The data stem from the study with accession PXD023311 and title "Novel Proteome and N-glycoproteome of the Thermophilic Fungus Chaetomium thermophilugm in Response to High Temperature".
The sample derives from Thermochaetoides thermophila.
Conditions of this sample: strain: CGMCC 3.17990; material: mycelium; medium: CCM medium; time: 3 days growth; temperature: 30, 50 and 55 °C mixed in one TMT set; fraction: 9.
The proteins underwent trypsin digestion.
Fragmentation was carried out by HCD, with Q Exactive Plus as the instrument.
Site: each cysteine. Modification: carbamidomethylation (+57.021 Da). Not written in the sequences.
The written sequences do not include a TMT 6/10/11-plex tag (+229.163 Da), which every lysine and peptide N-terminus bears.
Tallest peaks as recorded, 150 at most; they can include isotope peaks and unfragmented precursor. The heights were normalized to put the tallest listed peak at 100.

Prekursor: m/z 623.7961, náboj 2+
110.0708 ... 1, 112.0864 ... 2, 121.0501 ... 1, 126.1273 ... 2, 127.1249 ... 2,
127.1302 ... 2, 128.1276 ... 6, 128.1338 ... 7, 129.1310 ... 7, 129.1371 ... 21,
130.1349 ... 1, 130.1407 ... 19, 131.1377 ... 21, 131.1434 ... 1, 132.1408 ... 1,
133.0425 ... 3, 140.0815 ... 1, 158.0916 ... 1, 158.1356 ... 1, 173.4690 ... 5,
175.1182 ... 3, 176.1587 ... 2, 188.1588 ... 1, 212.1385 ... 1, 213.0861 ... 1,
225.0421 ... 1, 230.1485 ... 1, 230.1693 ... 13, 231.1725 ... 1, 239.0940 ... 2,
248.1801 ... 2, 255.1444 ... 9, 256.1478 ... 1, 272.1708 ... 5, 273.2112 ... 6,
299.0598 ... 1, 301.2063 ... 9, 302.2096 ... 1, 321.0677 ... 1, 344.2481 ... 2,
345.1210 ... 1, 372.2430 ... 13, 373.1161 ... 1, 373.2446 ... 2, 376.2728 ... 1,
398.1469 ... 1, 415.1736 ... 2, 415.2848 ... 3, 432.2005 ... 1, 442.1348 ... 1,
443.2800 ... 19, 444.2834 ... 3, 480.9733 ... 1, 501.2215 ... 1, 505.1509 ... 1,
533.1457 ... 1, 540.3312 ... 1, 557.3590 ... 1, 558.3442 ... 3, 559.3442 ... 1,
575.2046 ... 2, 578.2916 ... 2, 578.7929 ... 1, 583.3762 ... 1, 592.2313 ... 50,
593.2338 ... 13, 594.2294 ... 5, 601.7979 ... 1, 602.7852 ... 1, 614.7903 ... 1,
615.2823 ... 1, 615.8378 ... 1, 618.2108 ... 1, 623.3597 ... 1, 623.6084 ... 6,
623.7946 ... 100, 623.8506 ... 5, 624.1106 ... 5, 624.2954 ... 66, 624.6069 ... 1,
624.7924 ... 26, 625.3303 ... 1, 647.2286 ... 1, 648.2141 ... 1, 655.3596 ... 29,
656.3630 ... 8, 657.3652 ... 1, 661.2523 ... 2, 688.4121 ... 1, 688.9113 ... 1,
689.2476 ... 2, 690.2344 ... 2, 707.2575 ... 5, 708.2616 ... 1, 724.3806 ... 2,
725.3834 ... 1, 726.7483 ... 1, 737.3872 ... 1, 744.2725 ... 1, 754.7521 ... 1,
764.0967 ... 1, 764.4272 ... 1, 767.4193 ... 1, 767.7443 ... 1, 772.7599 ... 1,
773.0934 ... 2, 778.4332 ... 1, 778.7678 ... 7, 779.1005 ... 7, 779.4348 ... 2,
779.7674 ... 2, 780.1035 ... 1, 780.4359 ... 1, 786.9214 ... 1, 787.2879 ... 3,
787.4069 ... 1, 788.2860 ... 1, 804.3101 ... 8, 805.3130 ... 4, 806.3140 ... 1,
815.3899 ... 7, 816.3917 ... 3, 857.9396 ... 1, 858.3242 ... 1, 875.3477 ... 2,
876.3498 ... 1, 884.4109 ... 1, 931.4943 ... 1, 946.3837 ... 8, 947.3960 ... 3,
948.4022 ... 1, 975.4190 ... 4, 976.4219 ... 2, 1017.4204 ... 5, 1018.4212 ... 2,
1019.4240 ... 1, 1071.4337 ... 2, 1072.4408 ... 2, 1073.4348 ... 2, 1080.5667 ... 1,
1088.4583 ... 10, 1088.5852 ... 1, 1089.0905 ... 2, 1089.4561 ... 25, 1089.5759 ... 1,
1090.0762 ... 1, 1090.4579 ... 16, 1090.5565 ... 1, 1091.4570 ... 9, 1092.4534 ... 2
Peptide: AAAPN(+0.98)CCPR - 0.99
Formula: C47[13C]4H84N15[15N]O16S2
Theoretical neutral mass: 1245.5797 Da
Share of listed intensity explained: 74%
Bonds covered: 8 of 8
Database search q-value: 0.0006
Protein's organism: Chaetomium thermophilum
Neutral mass: 1245.578 Da
Order not shown by the fragments: none
Identified fragments:
- 623.79: prec++
- 624.30: prec++ M+1
- 592.23: y4
- 655.36: b5
- 624.79: prec++ M+2
- 129.14: reporter ion
- 131.14: reporter ion
- 130.14: reporter ion
- 443.28: b3
- 593.23: y4 M+1
- 230.17: cleaved tag
- 372.24: b2
- 301.21: b1
- 255.14: y2-NH3
- 804.31: y6
- 656.36: b5 M+1
- 946.38: y8
- 815.39: b6
- 129.13: reporter ion
- 128.13: reporter ion
- 128.13: reporter ion
- 273.21: a1
- 707.26: y5
- 272.17: y2
- 805.31: y6 M+1
- 975.42: b7
- 444.28: b3 M+1
- 133.04: imm C(cam)
- 415.28: a3
- 787.29: y6-NH3
- 816.39: b6 M+1
- 175.12: y1
- 344.25: a2
- 875.35: y7
- 127.13: reporter ion
- 127.12: reporter ion
- 415.17: y3-NH3
- 126.13: reporter ion
- 976.42: b7 M+1
- 373.24: b2 M+1
- 690.23: y5-NH3
- 575.20: y4-NH3
- 112.09: imm R-NH3
- 806.31: y6 M+2
- 788.29: y6-NH3 M+1
- 614.79: prec-H2O++
- 432.20: y3
- 657.37: b5 M+2
- 533.15: internal PN(+0.98)CC
- 321.07: internal CC
- 876.35: y7 M+1
- 131.14: reporter ion
- 231.17: cleaved tag M+1
- 302.21: b1 M+1
- 158.09: y1-NH3
- 615.28: prec-NH3++
- 708.26: y5 M+1
- 256.15: y2-NH3 M+1
- 132.14: reporter ion M+1
- 540.33: b4
- 130.13: reporter ion
- 858.32: y7-NH3
- 373.12: internal PN(+0.98)C
- 213.09: internal PN(+0.98)